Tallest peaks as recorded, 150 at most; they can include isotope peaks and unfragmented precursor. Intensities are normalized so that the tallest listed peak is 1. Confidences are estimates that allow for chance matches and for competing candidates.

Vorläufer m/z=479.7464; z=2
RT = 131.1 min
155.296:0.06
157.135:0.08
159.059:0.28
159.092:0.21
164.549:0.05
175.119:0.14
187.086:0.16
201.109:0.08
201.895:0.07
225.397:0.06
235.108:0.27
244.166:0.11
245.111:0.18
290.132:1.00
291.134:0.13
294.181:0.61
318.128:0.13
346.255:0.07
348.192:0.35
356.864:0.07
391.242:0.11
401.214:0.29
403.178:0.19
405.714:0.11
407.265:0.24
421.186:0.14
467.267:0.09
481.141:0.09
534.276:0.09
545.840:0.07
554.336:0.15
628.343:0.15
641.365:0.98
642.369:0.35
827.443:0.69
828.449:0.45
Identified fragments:
y2 +FK	294.181
y3 +L	407.265
y4 +F	554.336
y5 +S	641.365
y6 +W	827.443
b2 +MW	318.128
y6-NH3++	405.714
a2	290.132
int(SF)	235.108
int(SFL)	348.192
int(WSF-H2O)	403.178
int(WSF)	421.186
imm. W	159.092
a2 isotope	291.134
y5 isotope	642.369
y6 isotope	828.449
Peptide: MWSFLFK
Match probability: 99%
Matched intensity: 72%
Bonds covered: 5 of 6
Source protein: Glycogen phosphorylase (glgP, O66932)
Residues: 371-377
Species: Aquifex aeolicus
Observed mass: 957.478 Da
Order not fixed by the main ion series: F6-K7

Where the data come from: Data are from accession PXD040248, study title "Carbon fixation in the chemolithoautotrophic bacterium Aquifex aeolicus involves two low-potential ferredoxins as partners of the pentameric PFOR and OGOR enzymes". Sample species: Aquifex aeolicus. Conditions of this sample: strain: VF5; material: cells; medium: SME mineral medium with H2/CO2 and thiosulfate; time: late exponential phase; extract: soluble fraction. The enzyme used for digestion was trypsin. Instrument: Q Exactive (fragmentation by HCD).